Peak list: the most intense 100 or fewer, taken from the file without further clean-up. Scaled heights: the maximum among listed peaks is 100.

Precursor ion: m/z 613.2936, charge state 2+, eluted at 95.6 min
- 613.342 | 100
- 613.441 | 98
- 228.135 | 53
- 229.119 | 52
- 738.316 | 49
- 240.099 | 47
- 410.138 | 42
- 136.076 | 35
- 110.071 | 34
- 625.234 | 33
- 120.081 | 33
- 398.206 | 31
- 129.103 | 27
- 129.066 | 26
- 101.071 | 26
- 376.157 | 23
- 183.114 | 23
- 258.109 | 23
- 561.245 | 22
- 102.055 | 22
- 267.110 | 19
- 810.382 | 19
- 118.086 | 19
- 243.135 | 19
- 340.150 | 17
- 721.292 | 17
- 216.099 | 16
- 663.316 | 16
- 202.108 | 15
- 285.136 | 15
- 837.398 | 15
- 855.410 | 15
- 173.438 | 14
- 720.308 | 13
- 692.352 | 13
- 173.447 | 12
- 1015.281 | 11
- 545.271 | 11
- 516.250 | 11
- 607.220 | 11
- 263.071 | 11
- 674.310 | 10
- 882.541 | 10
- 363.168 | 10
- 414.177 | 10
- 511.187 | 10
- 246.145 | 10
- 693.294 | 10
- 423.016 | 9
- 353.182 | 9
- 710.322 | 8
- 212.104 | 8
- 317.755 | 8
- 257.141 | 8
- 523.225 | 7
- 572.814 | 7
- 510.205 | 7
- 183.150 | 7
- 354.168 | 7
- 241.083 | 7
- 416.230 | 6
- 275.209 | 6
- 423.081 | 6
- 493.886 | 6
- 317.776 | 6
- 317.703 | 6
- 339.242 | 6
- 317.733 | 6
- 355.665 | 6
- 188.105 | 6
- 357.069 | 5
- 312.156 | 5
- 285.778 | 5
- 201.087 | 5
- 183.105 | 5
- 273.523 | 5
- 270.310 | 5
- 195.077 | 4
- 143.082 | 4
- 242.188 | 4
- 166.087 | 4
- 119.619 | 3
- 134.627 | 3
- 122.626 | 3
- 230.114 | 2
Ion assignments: [(118.086, "y1"), (246.145, "y2"), (216.099, "b2"), (363.168, "b3"), (510.205, "b4"), (625.234, "b5"), (738.316, "b6"), (228.135, "y2-18"), (229.119, "y2-17"), (607.220, "b5-18"), (720.308, "b6-18"), (721.292, "b6-17"), (188.105, "a2"), (710.322, "a6"), (376.157, "internal-M(+15.99)DL"), (410.138, "internal-FM(+15.99)D"), (511.187, "internal-TFM(+15.99)D"), (523.225, "internal-FM(+15.99)DL"), (101.071, "Imm-Q"), (102.055, "Imm-E"), (120.081, "Imm-F")]
Suggested sequence: NTFM(+15.99)DLIEQV
Probability correct: 99%
Modified residues: oxidation on M4 | Theoretical neutral mass: 1224.5696 Da | Precursor error: +2.5 ppm | Matched intensity: 33% | From protein: Ubiquitin thioesterase OTUB1 (OTUB1, Q96FW1) | Organism: Homo sapiens | Observed mass: 1224.573 Da | Order not fixed by the main ion series: N1-T2, I7-E8

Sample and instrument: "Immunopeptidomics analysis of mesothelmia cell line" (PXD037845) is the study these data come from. Sample species: Homo sapiens. Undigested sample; no protease applied. Instrument used: Orbitrap Fusion.